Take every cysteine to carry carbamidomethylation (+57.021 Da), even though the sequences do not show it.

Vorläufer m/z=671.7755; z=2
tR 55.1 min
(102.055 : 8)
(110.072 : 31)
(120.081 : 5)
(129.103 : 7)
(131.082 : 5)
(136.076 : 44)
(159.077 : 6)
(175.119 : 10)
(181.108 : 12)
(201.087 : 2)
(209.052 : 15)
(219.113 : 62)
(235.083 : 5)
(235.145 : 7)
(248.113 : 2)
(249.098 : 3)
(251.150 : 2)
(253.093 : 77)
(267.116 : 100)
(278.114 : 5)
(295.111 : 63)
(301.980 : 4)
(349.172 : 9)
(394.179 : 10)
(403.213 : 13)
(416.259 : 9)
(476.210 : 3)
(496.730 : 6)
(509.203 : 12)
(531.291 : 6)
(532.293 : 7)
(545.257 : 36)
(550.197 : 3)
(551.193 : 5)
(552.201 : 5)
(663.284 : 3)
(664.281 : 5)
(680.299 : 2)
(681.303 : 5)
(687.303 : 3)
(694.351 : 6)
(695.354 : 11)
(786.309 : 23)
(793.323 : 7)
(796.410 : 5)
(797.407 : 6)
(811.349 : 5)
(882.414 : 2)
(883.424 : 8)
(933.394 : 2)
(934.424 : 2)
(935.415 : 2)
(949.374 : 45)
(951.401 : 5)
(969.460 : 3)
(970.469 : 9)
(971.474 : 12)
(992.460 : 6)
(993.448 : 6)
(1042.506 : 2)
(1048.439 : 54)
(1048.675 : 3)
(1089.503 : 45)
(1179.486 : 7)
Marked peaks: [(349.17, "y3+"), (509.20, "y4+"), (786.31, "y6+"), (949.37, "y7+"), (1048.44, "y8+"), (1179.49, "y9+"), (295.11, "b2+"), (394.18, "b3+"), (129.10, "y1-H2O+"), (267.12, "a2+"), (278.11, "YN internal"), (136.08, "Y immonium")]
Top candidate: YMVYNYCSDK
Probability correct: 0.99
PTMs: only the fixed ones
Formula: C59H83N13O19S2
Theoretical neutral mass: 1341.5370 Da
Precursor mass error: -0.4 ppm
Matched intensity: 42%
Observed mass: 1341.536 Da
Residues the ladder does not order: N5-Y6, S8-K10

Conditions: The sample is from Arabidopsis thaliana. Recorded for this sample: strain: Columbia-0; genotype: wild type. The protease here was trypsin. Setup: Q Exactive HF, HCD.